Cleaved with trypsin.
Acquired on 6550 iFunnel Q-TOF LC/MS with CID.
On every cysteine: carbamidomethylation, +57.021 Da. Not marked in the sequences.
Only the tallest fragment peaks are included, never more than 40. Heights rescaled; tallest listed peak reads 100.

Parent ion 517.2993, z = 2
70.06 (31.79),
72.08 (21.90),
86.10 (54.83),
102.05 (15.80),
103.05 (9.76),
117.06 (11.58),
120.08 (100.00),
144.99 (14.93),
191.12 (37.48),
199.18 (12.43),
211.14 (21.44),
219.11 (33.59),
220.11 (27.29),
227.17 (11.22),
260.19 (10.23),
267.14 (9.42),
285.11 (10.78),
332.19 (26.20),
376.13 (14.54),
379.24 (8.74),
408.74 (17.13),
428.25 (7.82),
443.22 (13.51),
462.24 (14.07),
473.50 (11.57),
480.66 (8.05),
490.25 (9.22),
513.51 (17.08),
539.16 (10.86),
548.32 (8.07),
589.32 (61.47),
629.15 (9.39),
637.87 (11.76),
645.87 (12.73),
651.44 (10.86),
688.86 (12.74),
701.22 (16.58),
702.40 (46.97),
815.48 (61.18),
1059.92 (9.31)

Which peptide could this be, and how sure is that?
#1 FALLVDDLK: 99%

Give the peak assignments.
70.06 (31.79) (n/a),
72.08 (21.90) (immonium V),
86.10 (54.83) (immonium L/I),
102.05 (15.80) (n/a),
103.05 (9.76) (n/a),
117.06 (11.58) (n/a),
120.08 (100.00) (immonium F),
144.99 (14.93) (n/a),
191.12 (37.48) (a2),
199.18 (12.43) (n/a),
211.14 (21.44) (n/a),
219.11 (33.59) (b2),
220.11 (27.29) (n/a),
227.17 (11.22) (int. LL),
260.19 (10.23) (y2),
267.14 (9.42) (n/a),
285.11 (10.78) (n/a),
332.19 (26.20) (b3),
376.13 (14.54) (n/a),
379.24 (8.74) (n/a),
408.74 (17.13) (n/a),
428.25 (7.82) (n/a),
443.22 (13.51) (n/a),
462.24 (14.07) (n/a),
473.50 (11.57) (n/a),
480.66 (8.05) (n/a),
490.25 (9.22) (y4),
513.51 (17.08) (n/a),
539.16 (10.86) (n/a),
548.32 (8.07) (n/a),
589.32 (61.47) (y5),
629.15 (9.39) (n/a),
637.87 (11.76) (n/a),
645.87 (12.73) (n/a),
651.44 (10.86) (n/a),
688.86 (12.74) (n/a),
701.22 (16.58) (n/a),
702.40 (46.97) (y6),
815.48 (61.18) (y7),
1059.92 (9.31) (n/a)

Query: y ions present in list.
y2, y4, y5, y6 and y7.